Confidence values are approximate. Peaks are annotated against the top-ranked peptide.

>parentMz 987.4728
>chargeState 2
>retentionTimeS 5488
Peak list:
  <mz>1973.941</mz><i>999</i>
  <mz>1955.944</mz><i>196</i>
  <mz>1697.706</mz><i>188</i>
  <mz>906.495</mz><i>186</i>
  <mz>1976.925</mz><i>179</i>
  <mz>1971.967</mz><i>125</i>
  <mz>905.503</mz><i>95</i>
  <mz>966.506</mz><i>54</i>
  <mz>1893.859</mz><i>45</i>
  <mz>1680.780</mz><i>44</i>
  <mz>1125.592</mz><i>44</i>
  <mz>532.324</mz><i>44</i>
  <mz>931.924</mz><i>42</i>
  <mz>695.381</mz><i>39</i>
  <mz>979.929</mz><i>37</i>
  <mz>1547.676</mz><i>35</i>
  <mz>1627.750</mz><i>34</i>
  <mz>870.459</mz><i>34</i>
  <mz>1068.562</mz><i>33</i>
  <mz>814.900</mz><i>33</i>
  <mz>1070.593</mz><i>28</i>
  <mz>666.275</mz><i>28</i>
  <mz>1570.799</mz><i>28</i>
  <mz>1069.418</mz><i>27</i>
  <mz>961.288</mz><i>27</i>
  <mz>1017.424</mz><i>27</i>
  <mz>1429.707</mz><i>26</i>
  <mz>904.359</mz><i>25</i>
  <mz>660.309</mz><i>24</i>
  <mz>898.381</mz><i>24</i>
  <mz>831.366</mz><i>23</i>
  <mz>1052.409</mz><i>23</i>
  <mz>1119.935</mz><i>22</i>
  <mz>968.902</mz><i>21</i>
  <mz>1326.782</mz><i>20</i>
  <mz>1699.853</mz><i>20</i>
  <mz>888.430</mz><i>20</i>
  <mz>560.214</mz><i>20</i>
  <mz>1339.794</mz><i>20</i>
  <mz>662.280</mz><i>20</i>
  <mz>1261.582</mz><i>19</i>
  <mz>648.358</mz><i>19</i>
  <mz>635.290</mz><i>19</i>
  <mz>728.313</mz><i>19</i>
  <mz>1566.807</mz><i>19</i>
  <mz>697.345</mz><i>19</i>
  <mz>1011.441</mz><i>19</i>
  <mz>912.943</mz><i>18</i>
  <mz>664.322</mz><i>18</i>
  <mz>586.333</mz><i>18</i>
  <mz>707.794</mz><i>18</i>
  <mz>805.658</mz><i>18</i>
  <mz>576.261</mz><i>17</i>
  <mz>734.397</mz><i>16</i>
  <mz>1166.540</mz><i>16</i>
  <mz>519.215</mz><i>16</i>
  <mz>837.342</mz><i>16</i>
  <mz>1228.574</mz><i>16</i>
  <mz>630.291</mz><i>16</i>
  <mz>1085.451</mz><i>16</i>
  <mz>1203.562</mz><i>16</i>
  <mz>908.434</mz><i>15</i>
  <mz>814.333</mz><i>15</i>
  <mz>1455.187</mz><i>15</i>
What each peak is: [(519.215, "b5"), (695.381, "y6"), (905.503, "y8"), (1052.409, "b10-17"), (1068.562, "y9"), (1069.418, "b10"), (1125.592, "y10"), (1261.582, "b12-18"), (1627.750, "y15"), (1680.780, "y16-18"), (1697.706, "b16-17")]
Shortlist: {"FQAGN[Deamidated]GSWGYPIYNGTLK": 0.80}

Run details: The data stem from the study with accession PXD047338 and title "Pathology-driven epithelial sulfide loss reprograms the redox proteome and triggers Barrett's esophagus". Organism of origin: Homo sapiens. The sample: material: esophageal biopsy. Protease for the digest: trypsin. Analysis was carried out on timsTOF Pro 2.